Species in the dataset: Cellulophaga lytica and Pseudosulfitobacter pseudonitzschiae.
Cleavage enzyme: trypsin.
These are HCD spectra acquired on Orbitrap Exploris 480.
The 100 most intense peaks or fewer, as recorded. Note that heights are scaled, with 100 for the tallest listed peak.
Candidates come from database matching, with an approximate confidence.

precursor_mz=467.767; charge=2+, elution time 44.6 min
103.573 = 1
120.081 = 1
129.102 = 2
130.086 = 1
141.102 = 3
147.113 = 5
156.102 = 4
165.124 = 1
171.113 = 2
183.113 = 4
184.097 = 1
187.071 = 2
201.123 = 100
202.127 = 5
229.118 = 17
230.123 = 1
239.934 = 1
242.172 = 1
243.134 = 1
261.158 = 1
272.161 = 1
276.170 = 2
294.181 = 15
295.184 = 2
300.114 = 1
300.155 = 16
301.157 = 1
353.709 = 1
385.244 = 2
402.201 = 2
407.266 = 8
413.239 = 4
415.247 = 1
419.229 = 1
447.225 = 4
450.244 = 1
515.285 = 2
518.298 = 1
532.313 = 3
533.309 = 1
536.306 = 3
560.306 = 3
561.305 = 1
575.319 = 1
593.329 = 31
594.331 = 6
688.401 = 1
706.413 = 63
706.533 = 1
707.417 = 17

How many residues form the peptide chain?
8 residues.

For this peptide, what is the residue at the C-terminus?
Lysine, K.

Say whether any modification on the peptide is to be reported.
The answer is no.

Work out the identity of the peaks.
147.113 (y1), 294.181 (y2), 407.266 (y3), 536.306 (y4), 593.329 (y5), 706.413 (y6), 353.709 (y6^2), 229.118 (b2), 129.102 (y1-H2O), 130.086 (y1-NH3), 276.170 (y2-H2O), 518.298 (y4-H2O), 575.319 (y5-H2O), 688.401 (y6-H2O), 201.123 (a2), 171.113 (internal-LG), 187.071 (internal-GE), 243.134 (internal-EL), 261.158 (internal-LF), 300.155 (internal-LGE), 413.239 (internal-ILGE), 447.225 (internal-GELF), 120.081 (Imm-F), 202.127 (a2 13C), 230.123 (b2 13C), 295.184 (y2 13C), 301.157 (internal-LGE 13C), 594.331 (y5 13C), 707.417 (y6 13C)

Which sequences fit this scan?
DILGELFK - secure, 99%

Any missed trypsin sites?
None.

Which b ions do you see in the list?
b2.

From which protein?
alpha-L-fucosidase (Celly_0442, F0R9F5, Cellulophaga lytica), residues 180 to 187.